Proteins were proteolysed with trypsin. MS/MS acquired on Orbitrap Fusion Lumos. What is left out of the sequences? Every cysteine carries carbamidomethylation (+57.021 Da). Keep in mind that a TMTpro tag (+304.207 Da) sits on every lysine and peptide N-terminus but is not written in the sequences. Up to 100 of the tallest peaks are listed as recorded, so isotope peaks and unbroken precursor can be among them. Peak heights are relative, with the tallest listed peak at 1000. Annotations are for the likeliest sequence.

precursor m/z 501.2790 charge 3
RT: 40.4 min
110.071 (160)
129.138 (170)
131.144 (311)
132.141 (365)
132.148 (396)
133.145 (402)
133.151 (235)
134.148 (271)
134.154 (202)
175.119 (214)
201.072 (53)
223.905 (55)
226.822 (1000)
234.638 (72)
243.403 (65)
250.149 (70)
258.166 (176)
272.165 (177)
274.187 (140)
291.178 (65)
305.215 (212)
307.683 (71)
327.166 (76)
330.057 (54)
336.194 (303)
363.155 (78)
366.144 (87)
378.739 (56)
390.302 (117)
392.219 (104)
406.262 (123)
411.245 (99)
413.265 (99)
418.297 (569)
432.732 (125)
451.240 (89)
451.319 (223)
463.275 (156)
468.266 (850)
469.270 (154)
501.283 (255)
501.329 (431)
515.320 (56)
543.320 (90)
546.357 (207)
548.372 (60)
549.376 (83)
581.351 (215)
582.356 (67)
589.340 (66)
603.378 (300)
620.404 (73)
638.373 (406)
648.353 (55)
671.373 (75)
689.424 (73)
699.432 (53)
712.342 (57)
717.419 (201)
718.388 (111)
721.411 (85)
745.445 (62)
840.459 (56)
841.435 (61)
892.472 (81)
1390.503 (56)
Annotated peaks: 175.119 y_1, 274.187 y_2, 411.245 y_3, 468.266 y_4, 234.638 y_4(2+), 581.351 y_5, 291.178 y_5(2+), 638.373 y_6, 418.297 b_1, 546.357 b_2, 603.378 b_3, 717.419 b_4, 451.240 y_4-NH3, 721.411 y_7-CH4SO, 892.472 y_9-CH4SO, 390.302 a_1, 689.424 a_4, 110.071 imm(H), 305.215 intact tag, 129.138 reporter ion, 131.144 reporter ion, 132.141 reporter ion, 132.148 reporter ion, 133.145 reporter ion, 133.151 reporter ion, 134.148 reporter ion, 134.154 reporter ion, 469.270 y_4 M+1, 582.356 y_5 M+1
Candidate peptides:
  LQGNM(ox)GIGHVR | high
Modified residues: oxidation on M5
Chemical formula: C57[13C]7H109N19[15N]2O18S
Monoisotopic mass: 1500.8156 Da
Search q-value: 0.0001
Neutral mass: 1500.815 Da
Stretches of unproven order: none